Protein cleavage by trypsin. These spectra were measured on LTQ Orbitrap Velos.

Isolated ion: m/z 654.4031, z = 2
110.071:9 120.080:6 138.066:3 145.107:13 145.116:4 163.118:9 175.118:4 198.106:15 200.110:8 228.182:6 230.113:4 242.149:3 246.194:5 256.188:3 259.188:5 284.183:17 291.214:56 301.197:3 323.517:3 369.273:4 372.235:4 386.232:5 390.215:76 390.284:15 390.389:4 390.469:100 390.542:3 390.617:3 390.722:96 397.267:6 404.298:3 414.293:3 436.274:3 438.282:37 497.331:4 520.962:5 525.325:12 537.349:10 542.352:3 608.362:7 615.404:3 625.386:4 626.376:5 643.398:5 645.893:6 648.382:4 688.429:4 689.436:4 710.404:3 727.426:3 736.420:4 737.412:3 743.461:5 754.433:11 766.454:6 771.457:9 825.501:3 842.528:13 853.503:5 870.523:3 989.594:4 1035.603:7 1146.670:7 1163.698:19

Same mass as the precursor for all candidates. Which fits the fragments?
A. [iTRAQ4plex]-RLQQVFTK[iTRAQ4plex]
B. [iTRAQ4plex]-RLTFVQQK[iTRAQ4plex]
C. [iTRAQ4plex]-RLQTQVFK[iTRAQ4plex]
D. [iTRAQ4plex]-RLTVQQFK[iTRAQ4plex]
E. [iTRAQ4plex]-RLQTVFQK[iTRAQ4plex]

Best fit: C
Number of matched b and y ions: 4 for A, 2 for B, 10 for C, 4 for D and 5 for E.

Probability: 99%
Ion assignments: y1 = 291.214, y2 = 438.282, y3 = 537.349, y5 = 766.454, b2 = 414.293, b3 = 542.352, b4 = 643.398, b5 = 771.457, b5++ = 386.232, b6 = 870.523, y4-NH3 = 648.382, y7-H2O = 989.594, b2-NH3 = 397.267, b3-NH3 = 525.325, b4-H2O = 625.386, b4-NH3 = 626.376, b5-NH3 = 754.433, b6-NH3 = 853.503, a4 = 615.404, a5 = 743.461, a6 = 842.528, precursor-NH3++ = 645.893, imm F = 120.080, tag ion = 145.107